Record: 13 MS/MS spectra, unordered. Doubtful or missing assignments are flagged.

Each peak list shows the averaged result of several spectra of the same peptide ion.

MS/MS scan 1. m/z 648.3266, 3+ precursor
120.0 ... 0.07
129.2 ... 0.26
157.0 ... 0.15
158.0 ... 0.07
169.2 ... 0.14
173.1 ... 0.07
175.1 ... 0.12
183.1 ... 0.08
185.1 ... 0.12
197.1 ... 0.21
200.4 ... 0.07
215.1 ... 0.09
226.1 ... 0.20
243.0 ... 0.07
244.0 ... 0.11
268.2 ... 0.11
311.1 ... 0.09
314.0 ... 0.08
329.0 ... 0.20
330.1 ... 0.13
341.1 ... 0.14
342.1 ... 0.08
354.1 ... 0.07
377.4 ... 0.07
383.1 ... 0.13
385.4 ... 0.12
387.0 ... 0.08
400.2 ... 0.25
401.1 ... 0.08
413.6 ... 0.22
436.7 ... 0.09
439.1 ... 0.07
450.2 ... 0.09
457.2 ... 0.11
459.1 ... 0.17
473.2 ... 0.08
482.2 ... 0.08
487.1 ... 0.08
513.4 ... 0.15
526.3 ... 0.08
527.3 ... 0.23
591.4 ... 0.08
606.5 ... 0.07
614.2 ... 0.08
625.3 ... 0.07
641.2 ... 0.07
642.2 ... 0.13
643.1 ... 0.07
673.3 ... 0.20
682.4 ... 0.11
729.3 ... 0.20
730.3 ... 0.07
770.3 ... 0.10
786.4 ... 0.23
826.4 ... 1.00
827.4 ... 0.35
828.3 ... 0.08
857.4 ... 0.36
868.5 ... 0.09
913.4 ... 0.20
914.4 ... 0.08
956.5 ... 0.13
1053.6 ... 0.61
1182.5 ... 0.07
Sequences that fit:
1. VGSQNGVQM(ox)LSPSEIPQR, probability 0.99
Chemical formula: C80H135N25O29S | Theoretical neutral mass: 1941.9578 Da | Cleavages seen: 11 of 17 | Taxon: Zea mays | Order taken from the database: V1-G2, N5-Q8, S13-E14, P16-Q17
Assignments: 157.0: b2; 175.1: y1; 226.1: b3-H2O; 244.0: b3; 354.1: b4-H2O; 383.1: y3-NH3; 400.2: y3; 401.1: y3 M+1; 413.6: y7^2; 450.2: b9-H2O^2; 457.2: y8^2; 459.1: b9^2; 513.4: y4; 614.2: a7; 729.3: y6; 730.3: y6 M+1; 770.3: b8; 786.4: y14^2; 826.4: y7; 827.4: y7 M+1; 913.4: y8; 914.4: y8 M+1

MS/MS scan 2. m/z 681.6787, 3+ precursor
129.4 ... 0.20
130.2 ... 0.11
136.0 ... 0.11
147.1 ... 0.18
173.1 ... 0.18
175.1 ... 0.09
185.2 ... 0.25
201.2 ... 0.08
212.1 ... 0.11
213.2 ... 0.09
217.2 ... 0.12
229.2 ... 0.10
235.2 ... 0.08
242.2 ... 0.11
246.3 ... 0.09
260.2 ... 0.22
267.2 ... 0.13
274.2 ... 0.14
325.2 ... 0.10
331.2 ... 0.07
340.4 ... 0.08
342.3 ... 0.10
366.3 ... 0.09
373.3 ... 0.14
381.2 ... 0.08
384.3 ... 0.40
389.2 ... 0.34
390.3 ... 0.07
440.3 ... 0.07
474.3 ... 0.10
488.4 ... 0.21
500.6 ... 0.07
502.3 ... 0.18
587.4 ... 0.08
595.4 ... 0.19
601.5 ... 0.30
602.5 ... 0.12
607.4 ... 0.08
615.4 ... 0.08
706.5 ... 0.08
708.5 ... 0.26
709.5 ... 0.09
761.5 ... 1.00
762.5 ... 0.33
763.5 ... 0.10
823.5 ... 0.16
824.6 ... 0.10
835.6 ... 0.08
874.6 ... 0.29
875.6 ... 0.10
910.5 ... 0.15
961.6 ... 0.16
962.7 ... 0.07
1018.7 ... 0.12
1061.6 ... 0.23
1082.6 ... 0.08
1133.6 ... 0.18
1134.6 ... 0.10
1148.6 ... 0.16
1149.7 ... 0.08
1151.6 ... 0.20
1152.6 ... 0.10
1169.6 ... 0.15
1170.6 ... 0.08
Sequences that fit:
1. VFHPNIN(deam)SN(deam)GSIC(cam)LDILK, probability 0.85
2. VFHPN(deam)INSN(deam)GSIC(cam)LDILK, probability 0.10
Same sequence; the site is what is uncertain.
Chemical formula: C90H143N23O29S | Theoretical neutral mass: 2042.0143 Da | Cleavages seen: 14 of 17 | Order taken from the database: V1-H3, P4-N5
Assignments (best match): 147.1: y1; 229.2: b2-H2O; 260.2: y2; 366.3: b3-H2O; 373.3: y3; 381.2: y6^2; 384.3: b3; 488.4: y4; 595.4: b5; 601.5: y5; 602.5: y5 M+1; 708.5: b6; 709.5: b6 M+1; 761.5: y6; 762.5: y6 M+1; 823.5: b7; 824.6: b7 M+1; 874.6: y7; 875.6: y7 M+1; 910.5: b8; 961.6: y8; 962.7: y8 M+1; 1018.7: y9; 1082.6: b10; 1133.6: y10; 1134.6: y10 M+1; 1151.6: b11-H2O; 1152.6: b11-H2O M+1; 1169.6: b11; 1170.6: b11 M+1

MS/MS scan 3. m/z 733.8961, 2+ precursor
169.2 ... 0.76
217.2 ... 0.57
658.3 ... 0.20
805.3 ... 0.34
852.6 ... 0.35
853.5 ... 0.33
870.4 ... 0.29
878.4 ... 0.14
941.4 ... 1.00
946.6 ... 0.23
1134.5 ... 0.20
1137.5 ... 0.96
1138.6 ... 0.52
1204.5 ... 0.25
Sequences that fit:
1. TDIPVAEGSHVTIK, probability 0.90
Chemical formula: C64H107N17O22 | Theoretical neutral mass: 1465.7777 Da | Cleavages seen: 3 of 13 | Order taken from the database: T1-D2, P4-V5, A6-K14
Assignments: 217.2: b2; 870.4: y8 or b9; 941.4: y9; 1137.5: y11; 1138.6: y11 M+1

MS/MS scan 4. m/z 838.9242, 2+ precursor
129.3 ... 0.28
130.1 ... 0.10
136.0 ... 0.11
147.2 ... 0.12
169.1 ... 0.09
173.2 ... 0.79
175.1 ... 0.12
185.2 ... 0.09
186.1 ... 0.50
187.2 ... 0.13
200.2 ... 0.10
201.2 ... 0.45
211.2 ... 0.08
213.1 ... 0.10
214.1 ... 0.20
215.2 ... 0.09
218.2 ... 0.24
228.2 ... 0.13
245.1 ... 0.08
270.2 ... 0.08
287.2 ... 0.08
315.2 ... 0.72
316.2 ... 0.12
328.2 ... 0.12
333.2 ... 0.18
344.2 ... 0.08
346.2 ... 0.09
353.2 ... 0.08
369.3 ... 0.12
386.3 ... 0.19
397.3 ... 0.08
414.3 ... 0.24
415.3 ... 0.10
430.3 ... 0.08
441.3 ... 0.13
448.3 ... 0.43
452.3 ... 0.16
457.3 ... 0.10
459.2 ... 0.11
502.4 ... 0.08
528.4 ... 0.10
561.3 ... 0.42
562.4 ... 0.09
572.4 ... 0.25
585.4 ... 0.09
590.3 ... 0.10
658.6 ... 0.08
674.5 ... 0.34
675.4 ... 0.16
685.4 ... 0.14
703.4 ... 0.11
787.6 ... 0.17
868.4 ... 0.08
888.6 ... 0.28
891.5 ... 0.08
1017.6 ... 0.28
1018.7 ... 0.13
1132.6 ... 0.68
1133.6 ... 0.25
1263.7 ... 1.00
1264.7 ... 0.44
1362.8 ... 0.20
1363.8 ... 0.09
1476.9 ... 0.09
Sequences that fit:
1. SLNVMDETLLIDDAK, probability 0.99
Chemical formula: C71H121N17O27S | Theoretical neutral mass: 1675.8339 Da | Cleavages seen: 13 of 14 | Order taken from the database: S1-L2
Assignments: 147.2: y1; 173.2: a2; 200.2: y2-H2O; 201.2: b2; 218.2: y2; 287.2: a3; 315.2: b3; 333.2: y3; 386.3: a4; 397.3: b4-NH3; 414.3: b4; 430.3: y4-H2O; 448.3: y4; 528.4: b5-NH3; 561.3: y5; 562.4: y5 M+1; 674.5: y6; 675.4: y6 M+1; 787.6: y7; 888.6: y8; 1017.6: y9; 1018.7: y9 M+1; 1132.6: y10; 1133.6: y10 M+1; 1263.7: y11; 1264.7: y11 M+1; 1362.8: y12; 1363.8: y12 M+1; 1476.9: y13

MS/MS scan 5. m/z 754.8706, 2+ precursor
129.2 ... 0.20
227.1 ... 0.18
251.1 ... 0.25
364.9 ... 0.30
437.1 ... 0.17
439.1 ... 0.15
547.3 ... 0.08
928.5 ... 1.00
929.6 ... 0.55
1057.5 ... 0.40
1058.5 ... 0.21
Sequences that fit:
1. SYNSEGGDIQVAIR, probability 0.90
Chemical formula: C63H101N19O24 | Theoretical neutral mass: 1507.7267 Da | Cleavages seen: 4 of 13 | Order taken from the database: S1-Y2, G6-R14
Assignments: 251.1: b2; 364.9: b3; 928.5: y9; 929.6: y9 M+1; 1057.5: y10; 1058.5: y10 M+1

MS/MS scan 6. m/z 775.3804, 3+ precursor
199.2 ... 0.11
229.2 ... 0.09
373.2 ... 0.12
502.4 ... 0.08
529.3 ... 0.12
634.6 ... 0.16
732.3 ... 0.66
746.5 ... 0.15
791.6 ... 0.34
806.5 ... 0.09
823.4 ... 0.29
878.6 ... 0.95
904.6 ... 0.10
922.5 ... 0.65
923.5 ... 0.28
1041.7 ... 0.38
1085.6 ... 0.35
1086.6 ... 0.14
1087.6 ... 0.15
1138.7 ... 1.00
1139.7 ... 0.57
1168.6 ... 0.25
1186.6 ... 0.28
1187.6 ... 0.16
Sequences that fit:
1. VPHMLDNDYTPYSAVDIFVK, probability 0.90
Chemical formula: C107H158N24O32S | Theoretical neutral mass: 2323.1195 Da | Cleavages seen: 6 of 19 | Order taken from the database: V1-D8, A14-K20
Assignments: 229.2: y2-NH3; 791.6: y7; 878.6: y8; 904.6: b8-H2O; 922.5: b8; 923.5: b8 M+1; 1041.7: y9; 1085.6: b9; 1086.6: b9 M+1; 1138.7: y10; 1139.7: y10 M+1; 1168.6: b10-H2O; 1186.6: b10; 1187.6: b10 M+1

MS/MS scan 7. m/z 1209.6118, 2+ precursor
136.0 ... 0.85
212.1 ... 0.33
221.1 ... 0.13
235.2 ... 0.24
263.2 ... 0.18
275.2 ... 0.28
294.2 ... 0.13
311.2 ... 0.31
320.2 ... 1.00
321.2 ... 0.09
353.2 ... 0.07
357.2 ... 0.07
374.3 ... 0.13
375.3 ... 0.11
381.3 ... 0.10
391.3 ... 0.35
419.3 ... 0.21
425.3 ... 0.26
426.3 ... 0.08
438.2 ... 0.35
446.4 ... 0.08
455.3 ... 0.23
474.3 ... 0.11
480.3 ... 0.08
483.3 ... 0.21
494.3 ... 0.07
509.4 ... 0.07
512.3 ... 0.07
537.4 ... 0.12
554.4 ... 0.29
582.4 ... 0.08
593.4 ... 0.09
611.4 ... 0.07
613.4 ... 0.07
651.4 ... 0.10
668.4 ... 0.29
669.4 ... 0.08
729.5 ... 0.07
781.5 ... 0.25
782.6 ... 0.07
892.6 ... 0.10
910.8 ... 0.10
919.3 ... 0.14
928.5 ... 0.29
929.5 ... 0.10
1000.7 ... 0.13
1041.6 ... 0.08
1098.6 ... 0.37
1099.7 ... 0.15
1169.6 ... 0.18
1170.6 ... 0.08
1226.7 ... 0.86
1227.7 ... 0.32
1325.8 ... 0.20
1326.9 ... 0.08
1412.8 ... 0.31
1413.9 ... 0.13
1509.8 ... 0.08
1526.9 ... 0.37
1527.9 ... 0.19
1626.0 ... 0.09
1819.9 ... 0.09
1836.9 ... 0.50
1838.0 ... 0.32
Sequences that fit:
1. VGYVYPNVNSVGAGLFLNEMFK, probability 0.99
Chemical formula: C113H168N26O31S | Theoretical neutral mass: 2417.2090 Da | Cleavages seen: 16 of 21 | Order taken from the database: V1-Y3, P6-N7, N18-E19, F21-K22
Assignments: 136.0: imm. Y; 294.2: y2; 320.2: b3; 391.3: a4; 419.3: b4; 425.3: y3; 426.3: y3 M+1; 537.4: y4-NH3; 554.4: y4 or a5; 582.4: b5; 651.4: y5-NH3 or a6; 668.4: y5; 669.4: y5 M+1; 781.5: y6; 782.6: y6 M+1; 892.6: b8; 919.3: y17^2; 928.5: y7; 929.5: y7 M+1; 1000.7: y18^2; 1041.6: y8; 1098.6: y9; 1099.7: y9 M+1; 1169.6: y10; 1170.6: y10 M+1; 1226.7: y11; 1227.7: y11 M+1; 1325.8: y12; 1326.9: y12 M+1; 1412.8: y13; 1413.9: y13 M+1; 1509.8: y14-NH3; 1526.9: y14; 1527.9: y14 M+1; 1626.0: y15; 1819.9: y17-NH3; 1836.9: y17; 1838.0: y17 M+1

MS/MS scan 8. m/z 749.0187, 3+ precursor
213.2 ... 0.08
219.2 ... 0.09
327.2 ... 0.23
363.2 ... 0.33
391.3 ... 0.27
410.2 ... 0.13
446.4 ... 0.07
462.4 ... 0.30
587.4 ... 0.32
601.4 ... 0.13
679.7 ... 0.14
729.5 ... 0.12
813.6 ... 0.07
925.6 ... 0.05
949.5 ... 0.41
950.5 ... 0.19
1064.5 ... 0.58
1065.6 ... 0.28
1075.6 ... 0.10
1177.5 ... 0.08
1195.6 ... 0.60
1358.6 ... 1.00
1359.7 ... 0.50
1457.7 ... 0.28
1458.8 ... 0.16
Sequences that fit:
1. VAQVYGGLVYMDFSQGHMDK, probability 0.90
Chemical formula: C100H149N25O30S2 | Theoretical neutral mass: 2244.0344 Da | Cleavages seen: 6 of 19 | Order taken from the database: V1-L8, F13-Q15, G16-K20
Assignments: 587.4: y5; 601.4: b6-NH3; 679.7: y11^2; 729.5: y12^2; 949.5: y8; 950.5: y8 M+1; 1064.5: y9; 1065.6: y9 M+1; 1177.5: y10-H2O; 1195.6: y10; 1358.6: y11; 1359.7: y11 M+1; 1457.7: y12; 1458.8: y12 M+1

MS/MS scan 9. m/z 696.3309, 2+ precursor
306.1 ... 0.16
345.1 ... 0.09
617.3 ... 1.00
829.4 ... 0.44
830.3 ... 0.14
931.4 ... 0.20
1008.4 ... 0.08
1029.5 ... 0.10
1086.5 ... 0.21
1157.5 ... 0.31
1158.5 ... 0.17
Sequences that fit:
1. SM(ox)AGVTPDPELMK, probability 0.90
Chemical formula: C58H98N14O21S2 | Theoretical neutral mass: 1390.6472 Da | Cleavages seen: 5 of 12 | Order taken from the database: S1-M2, V5-T6, P7-D8, P9-K13
Assignments: 306.1: b3; 345.1: b4-H2O; 617.3: y5; 829.4: y7; 830.3: y7 M+1; 1029.5: y9; 1086.5: y10; 1157.5: y11; 1158.5: y11 M+1

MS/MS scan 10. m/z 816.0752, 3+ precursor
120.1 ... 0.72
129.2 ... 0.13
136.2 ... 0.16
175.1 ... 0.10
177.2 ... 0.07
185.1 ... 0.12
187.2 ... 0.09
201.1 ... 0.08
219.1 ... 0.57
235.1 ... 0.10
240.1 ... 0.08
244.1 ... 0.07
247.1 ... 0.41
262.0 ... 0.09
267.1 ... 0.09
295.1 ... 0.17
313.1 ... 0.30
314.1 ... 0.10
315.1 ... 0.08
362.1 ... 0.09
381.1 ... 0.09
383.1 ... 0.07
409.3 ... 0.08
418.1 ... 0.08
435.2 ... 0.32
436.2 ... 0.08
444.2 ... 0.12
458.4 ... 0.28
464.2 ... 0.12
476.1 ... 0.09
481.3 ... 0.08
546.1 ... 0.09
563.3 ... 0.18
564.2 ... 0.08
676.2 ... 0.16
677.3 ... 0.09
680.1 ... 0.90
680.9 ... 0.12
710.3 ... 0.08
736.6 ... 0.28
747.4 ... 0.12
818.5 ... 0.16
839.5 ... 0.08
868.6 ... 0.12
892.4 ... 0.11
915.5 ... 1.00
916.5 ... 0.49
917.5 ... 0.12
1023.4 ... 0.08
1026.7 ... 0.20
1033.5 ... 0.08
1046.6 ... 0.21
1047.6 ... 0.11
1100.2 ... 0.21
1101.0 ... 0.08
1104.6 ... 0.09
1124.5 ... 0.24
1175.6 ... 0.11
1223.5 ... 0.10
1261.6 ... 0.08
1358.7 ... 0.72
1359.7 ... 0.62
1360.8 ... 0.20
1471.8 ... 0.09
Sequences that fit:
1. VFFSN(deam)DTYLPSQMPAALKPYR, probability 0.55
2. VFFSNDTYLPSQ(deam)MPAALKPYR, probability 0.40
Same sequence; the site is what is uncertain.
Assignments (best match): 120.1: imm. F; 136.2: imm. Y; 175.1: y1; 219.1: a2; 247.1: b2; 418.1: y3-NH3; 435.2: y3; 436.2: y3 M+1; 458.4: y8^2; 481.3: b4; 563.3: y4; 564.2: y4 M+1; 680.1: y12^2; 736.6: y13^2; 747.4: y6; 818.5: y7; 868.6: y15^2; 915.5: y8; 916.5: y8 M+1; 1046.6: y9; 1047.6: y9 M+1; 1261.6: y11; 1358.7: y12; 1359.7: y12 M+1; 1471.8: y13

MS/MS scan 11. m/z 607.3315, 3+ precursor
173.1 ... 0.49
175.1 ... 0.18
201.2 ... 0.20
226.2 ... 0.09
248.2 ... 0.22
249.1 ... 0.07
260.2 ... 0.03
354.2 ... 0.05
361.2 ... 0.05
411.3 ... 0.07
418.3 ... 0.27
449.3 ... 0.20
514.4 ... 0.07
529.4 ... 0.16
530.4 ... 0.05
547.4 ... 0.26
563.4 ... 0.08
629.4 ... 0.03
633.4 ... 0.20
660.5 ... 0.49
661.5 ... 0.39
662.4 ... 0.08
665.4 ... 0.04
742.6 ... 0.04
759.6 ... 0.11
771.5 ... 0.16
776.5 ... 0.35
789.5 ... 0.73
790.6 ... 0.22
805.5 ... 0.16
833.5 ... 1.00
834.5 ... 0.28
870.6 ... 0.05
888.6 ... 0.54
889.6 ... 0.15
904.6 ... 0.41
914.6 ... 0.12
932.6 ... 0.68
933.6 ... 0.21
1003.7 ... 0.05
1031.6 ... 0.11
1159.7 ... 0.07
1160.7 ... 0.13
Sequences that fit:
1. RYEIVN(deam)GVVEIEGITK, probability 0.99
Chemical formula: C81H134N20O27 | Theoretical neutral mass: 1818.9727 Da | Cleavages seen: 11 of 15 | Order taken from the database: R1-E3, I4-V5, T15-K16
Assignments: 248.2: y2; 361.2: y3; 418.3: y4; 449.3: b3; 529.4: y5-H2O; 547.4: y5; 633.4: a5; 660.5: y6; 771.5: y7-H2O; 776.5: b6; 789.5: y7; 790.6: y7 M+1; 805.5: a7; 833.5: b7; 834.5: b7 M+1; 870.6: y8-H2O; 888.6: y8; 889.6: y8 M+1; 914.6: b8-H2O; 932.6: b8; 933.6: b8 M+1; 1003.7: a9; 1031.6: b9; 1159.7: y11; 1160.7: b10

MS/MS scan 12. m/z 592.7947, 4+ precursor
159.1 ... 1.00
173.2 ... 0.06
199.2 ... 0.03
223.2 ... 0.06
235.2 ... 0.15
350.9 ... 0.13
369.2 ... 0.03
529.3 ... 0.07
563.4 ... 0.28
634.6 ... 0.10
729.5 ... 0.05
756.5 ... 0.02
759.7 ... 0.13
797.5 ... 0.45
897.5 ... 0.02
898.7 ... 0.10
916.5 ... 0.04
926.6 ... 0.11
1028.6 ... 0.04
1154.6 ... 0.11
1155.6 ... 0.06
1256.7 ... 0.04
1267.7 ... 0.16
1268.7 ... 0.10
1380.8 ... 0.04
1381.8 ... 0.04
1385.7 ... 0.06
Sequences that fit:
1. SVADSIDYHIIEVEPHYAGPR, probability 0.90
Chemical formula: C106H158N28O34 | Theoretical neutral mass: 2367.1495 Da | Cleavages seen: 9 of 20 | Order taken from the database: S1-I6, D7-Y8, E12-V13, Y17-R21
Assignments: 159.1: a2; 350.9: y6^2; 563.4: y5; 634.6: y11^2; 759.7: y13^2; 797.5: y7; 898.7: y15^2; 926.6: y8; 1154.6: y10; 1155.6: y10 M+1; 1267.7: y11; 1268.7: y11 M+1; 1380.8: y12; 1381.8: y12 M+1

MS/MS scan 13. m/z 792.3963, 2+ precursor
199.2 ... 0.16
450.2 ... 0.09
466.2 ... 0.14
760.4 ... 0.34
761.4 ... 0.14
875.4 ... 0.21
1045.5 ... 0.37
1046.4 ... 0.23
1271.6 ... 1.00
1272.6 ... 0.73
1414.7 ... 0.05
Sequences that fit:
1. VAAAPEGLDFFFGSR, probability 0.90
Chemical formula: C74H106N18O21 | Theoretical neutral mass: 1582.7780 Da | Cleavages seen: 5 of 14 | Order taken from the database: V1-A4, P5-E6, G7-L8, F12-R15
Assignments: 466.2: y4; 760.4: y6; 761.4: y6 M+1; 875.4: y7; 1045.5: y9; 1046.4: y9 M+1; 1271.6: y11; 1272.6: y11 M+1

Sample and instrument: Derived from Zea mays. The fragments were produced by HCD. Fragment m/z values are accurate only to about 0.5.